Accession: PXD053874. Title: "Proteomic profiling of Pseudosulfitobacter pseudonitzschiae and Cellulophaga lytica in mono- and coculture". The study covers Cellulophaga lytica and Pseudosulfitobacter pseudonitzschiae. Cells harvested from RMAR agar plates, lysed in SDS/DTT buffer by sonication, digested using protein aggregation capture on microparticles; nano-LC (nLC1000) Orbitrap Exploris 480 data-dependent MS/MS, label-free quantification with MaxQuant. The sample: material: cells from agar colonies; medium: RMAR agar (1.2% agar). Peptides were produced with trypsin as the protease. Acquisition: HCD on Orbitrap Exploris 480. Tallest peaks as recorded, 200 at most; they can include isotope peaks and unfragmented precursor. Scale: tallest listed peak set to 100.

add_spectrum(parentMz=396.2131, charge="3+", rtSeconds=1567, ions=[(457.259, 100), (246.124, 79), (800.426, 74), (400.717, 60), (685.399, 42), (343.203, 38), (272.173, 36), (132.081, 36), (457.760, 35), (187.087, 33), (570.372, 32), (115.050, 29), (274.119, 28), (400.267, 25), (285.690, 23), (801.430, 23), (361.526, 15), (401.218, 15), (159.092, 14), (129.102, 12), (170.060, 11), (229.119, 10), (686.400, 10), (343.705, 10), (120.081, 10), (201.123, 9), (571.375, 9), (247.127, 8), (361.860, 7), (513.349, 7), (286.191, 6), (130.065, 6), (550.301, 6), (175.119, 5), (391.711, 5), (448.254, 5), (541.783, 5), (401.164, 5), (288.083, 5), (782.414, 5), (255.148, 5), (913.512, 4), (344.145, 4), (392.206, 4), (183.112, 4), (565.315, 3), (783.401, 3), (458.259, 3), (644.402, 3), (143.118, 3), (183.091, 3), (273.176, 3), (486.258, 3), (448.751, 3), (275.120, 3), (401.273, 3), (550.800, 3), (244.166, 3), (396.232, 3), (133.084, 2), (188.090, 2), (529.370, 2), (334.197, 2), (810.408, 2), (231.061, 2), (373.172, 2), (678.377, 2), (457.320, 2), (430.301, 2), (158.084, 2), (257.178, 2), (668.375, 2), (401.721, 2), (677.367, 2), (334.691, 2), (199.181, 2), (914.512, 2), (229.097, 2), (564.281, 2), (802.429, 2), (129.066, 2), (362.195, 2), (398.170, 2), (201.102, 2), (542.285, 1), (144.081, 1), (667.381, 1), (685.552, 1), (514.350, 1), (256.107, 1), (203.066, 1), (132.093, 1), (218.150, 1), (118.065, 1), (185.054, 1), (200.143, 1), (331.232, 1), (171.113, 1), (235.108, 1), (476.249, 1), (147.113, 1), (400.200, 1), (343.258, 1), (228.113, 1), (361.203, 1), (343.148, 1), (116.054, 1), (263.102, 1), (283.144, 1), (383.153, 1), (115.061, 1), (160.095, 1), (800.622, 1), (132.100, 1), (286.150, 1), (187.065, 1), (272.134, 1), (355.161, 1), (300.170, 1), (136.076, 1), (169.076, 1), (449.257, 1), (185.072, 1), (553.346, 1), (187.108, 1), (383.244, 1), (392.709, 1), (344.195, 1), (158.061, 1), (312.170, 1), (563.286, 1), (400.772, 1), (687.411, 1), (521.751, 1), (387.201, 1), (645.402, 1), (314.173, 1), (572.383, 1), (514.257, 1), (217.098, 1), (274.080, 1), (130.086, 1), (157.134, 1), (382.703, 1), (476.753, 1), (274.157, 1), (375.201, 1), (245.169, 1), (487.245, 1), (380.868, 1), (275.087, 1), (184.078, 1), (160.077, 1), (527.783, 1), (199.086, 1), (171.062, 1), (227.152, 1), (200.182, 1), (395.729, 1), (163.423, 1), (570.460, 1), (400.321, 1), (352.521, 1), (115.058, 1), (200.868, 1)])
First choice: SWIDDGLKPR
Probability: 99%
Modifications: none | Chemical formula: C53H83N15O16 | Precursor mass error: +2.7 ppm | Matched intensity: 74% | Bonds covered: 9 of 9 | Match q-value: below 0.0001 | From protein: Methionine--tRNA ligase (metG, F0RBD4) | Species: Cellulophaga lytica
Peak labels: 143.12 = internal GL-CO | 159.09 = Imm-W | 160.10 = Imm-W isotope | 171.11 = internal GL | 175.12 = y1 | 201.12 = internal ID-CO | 203.07 = internal DD-CO | 229.12 = internal ID | 231.06 = internal DD | 246.12 = a2 | 247.13 = a2 isotope | 255.15 = y2-NH3 | 256.11 = b2-H2O | 257.18 = y4 2+ | 272.17 = y2 | 273.18 = y2 isotope | 274.12 = b2 | 275.12 = b2 isotope | 285.69 = y5 2+ | 286.19 = y5 2+ isotope | 288.08 = internal DDG | 300.17 = internal WI | 334.20 = y6-H2O 2+ | 334.69 = y6-NH3 2+ | 343.20 = y6 2+ | 343.71 = y6 2+ isotope | 344.15 = internal IDD | 383.24 = y3-NH3 | 387.20 = b3 | 391.71 = y7-H2O 2+ | 392.21 = y7-NH3 2+ | 392.71 = y7-NH3 2+ isotope | 400.27 = y3 | 400.72 = y7 2+ | 401.16 = internal IDDG | 401.22 = y7 2+ isotope | 401.72 = y7 2+ 2nd isotope | 448.25 = y8-H2O 2+ | 457.26 = y8 2+ | 457.76 = y8 2+ isotope | 458.26 = y8 2+ 2nd isotope | 513.35 = y4 | 514.35 = y4 isotope | 541.78 = y9-NH3 2+ | 542.29 = y9-NH3 2+ isotope | 550.30 = y9 2+ | 550.80 = y9 2+ isotope | 553.35 = y5-NH3 | 570.37 = y5 | 571.38 = y5 isotope | 572.38 = y5 2nd isotope | 668.38 = y6-NH3 | 685.40 = y6 | 686.40 = y6 isotope | 782.41 = y7-H2O | 783.40 = y7-NH3 | 800.43 = y7 | 801.43 = y7 isotope | 802.43 = y7 2nd isotope | 913.51 = y8 | 914.51 = y8 isotope